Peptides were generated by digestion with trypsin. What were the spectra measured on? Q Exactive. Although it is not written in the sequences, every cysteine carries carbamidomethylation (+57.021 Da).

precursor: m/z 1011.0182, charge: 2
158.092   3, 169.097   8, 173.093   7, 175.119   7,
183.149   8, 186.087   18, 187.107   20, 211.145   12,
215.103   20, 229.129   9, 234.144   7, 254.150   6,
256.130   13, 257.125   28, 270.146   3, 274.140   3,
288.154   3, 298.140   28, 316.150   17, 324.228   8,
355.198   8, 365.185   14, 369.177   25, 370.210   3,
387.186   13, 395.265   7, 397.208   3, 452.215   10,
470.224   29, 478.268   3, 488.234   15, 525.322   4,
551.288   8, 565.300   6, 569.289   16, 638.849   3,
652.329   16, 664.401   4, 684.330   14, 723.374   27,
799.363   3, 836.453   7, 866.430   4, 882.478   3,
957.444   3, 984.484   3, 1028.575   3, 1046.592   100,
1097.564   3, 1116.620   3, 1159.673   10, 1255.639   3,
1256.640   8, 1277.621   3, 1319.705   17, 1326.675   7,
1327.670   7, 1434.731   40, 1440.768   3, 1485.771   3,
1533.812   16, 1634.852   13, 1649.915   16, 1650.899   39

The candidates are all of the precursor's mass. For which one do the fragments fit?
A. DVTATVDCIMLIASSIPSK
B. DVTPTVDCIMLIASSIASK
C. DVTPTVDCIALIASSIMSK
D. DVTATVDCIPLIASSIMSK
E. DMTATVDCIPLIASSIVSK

The answer is D, DVTATVDCIPLIASSIMSK. Count the b and y ions that match: 11 for A, 3 for B, 9 for C, 17 for D and 1 for E.

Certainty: 99%
Matched peaks: {"173.093": "internal TA", "183.149": "internal IP-CO", "187.107": "a2", "211.145": "internal IP", "215.103": "b2", "234.144": "y2", "256.130": "internal TAT-H2O", "274.140": "internal TAT", "288.154": "a3", "298.140": "b3-H2O", "316.150": "b3", "324.228": "internal IPL", "365.185": "y3", "369.177": "b4-H2O", "387.186": "b4", "395.265": "internal PLIA", "470.224": "b5-H2O", "478.268": "y4", "488.234": "b5", "565.300": "y5", "569.289": "b6-H2O", "652.329": "y6", "723.374": "y7", "836.453": "y8", "1028.575": "y10-H2O", "1046.592": "y10", "1159.673": "y11", "1319.705": "y12", "1434.731": "y13", "1533.812": "y14", "1634.852": "y15"}